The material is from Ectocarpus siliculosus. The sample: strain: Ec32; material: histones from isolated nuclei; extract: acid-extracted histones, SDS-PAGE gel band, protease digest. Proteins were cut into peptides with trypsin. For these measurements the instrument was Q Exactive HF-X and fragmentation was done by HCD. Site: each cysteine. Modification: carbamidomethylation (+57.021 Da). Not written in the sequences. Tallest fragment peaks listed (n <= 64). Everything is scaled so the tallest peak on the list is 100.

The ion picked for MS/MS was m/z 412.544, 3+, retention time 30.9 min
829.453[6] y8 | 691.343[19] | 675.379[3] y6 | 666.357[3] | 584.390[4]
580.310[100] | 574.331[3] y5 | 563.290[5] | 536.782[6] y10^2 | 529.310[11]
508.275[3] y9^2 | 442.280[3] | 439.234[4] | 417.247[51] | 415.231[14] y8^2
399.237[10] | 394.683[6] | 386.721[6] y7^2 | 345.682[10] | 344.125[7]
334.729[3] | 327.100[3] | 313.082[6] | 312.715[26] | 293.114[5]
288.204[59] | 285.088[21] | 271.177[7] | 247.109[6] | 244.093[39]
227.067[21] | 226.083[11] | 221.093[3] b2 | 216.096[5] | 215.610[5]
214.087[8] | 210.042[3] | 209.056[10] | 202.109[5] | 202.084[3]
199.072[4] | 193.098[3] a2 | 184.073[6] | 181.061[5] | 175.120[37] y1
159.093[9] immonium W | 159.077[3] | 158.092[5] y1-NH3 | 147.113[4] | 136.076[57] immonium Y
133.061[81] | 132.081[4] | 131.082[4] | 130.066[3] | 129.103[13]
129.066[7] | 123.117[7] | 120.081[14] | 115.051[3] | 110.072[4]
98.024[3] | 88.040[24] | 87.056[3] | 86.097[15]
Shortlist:
  YGWGPTAKAER, 0.99
Theoretical neutral mass: 1234.6095 Da | Intensity explained: 19% | Cleavages seen: 7 of 10 | Organism: Ectocarpus siliculosus